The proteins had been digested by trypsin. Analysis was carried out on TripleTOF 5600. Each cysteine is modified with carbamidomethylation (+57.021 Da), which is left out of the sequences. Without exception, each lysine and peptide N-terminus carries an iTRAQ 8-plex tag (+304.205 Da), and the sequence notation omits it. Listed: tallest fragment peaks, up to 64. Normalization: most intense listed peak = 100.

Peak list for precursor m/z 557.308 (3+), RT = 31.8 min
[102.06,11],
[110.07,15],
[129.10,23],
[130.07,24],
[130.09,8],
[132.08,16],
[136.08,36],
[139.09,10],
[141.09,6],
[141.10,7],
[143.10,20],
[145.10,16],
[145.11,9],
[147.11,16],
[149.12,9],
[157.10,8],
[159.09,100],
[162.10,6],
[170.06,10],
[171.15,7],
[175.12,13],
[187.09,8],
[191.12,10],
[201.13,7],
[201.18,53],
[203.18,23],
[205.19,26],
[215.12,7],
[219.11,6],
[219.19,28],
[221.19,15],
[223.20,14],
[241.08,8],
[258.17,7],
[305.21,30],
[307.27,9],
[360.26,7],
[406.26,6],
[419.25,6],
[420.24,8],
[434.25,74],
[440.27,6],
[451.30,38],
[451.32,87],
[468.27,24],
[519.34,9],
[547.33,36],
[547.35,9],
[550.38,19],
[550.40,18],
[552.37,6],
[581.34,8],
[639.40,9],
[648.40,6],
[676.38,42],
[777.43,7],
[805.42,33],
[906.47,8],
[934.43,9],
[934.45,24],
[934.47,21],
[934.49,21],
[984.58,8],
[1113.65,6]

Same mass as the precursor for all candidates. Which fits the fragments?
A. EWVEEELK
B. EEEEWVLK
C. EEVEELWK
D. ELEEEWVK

Option D. Matches among the b and y ions: 2 for A, 2 for B, 3 for C and 7 for D.

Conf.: 99%
Explained peaks: 159.09 imm. W, 451.32 y1, 434.25 b1, 676.38 b3, 547.33 b2, 805.42 b4, 305.21 intact tag, 934.47 b5, 550.38 y2, 519.34 a2, 906.47 a5, 777.43 a4, 648.40 a3, 406.26 a1